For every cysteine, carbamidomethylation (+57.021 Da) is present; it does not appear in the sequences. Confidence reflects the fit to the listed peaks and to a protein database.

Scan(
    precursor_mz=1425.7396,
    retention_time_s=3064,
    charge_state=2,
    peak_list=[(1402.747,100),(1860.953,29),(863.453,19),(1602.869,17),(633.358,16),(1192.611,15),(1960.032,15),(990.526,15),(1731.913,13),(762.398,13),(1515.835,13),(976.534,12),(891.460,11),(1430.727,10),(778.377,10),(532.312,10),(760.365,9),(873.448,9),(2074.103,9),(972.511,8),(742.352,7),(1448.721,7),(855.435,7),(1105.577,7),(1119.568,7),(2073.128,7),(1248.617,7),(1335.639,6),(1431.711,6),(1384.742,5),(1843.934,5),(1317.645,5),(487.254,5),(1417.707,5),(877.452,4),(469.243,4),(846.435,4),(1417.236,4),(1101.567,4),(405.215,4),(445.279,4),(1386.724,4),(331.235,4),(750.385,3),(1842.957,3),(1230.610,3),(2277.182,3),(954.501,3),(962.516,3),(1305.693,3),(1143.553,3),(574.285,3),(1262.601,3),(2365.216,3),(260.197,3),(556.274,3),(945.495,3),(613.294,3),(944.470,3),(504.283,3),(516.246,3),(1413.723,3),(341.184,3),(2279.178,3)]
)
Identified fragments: 260.20 [y2] | 331.24 [y3] | 445.28 [y4] | 532.31 [y5] | 633.36 [y6] | 762.40 [y7] | 863.45 [y8] | 976.53 [y9] | 1105.58 [y10] | 1192.61 [y11] | 1305.69 [y12] | 1402.75 [y13] | 1515.84 [y14] | 1602.87 [y15] | 1731.91 [y16] | 1860.95 [y17] | 1960.03 [y18] | 2277.18 [y21] | 487.25 [b5] | 574.29 [b6] | 778.38 [b8] | 891.46 [b9] | 990.53 [b10] | 1119.57 [b11] | 1248.62 [b12] | 1335.64 [b13] | 1448.72 [b14] | 1384.74 [y13-H2O] | 1842.96 [y17-H2O] | 1843.93 [y17-NH3] | 341.18 [b4-H2O] | 469.24 [b5-H2O] | 556.27 [b6-H2O] | 613.29 [b7-H2O] | 760.37 [b8-H2O] | 873.45 [b9-H2O] | 972.51 [b10-H2O] | 1101.57 [b11-H2O] | 1230.61 [b12-H2O] | 1317.65 [b13-H2O] | 1430.73 [b14-H2O] | 1431.71 [b14-NH3] | 750.39 [a8] | 1417.24 [precursor-NH3(2+)] | 405.22 [int SGFL]
Best hit: LGSTQSGFLVEESLPLSELTETSNALK
Conf.: 99%
Modified residues: none; Elemental formula: C124H204N30O46; Precursor mass error: +3.5 ppm; Source protein: Cell division cycle-associated protein 2 (CDCA2, Q69YH5)

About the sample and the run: Derived from Homo sapiens. Enzyme used for proteolysis: trypsin. Fragmentation was carried out by HCD.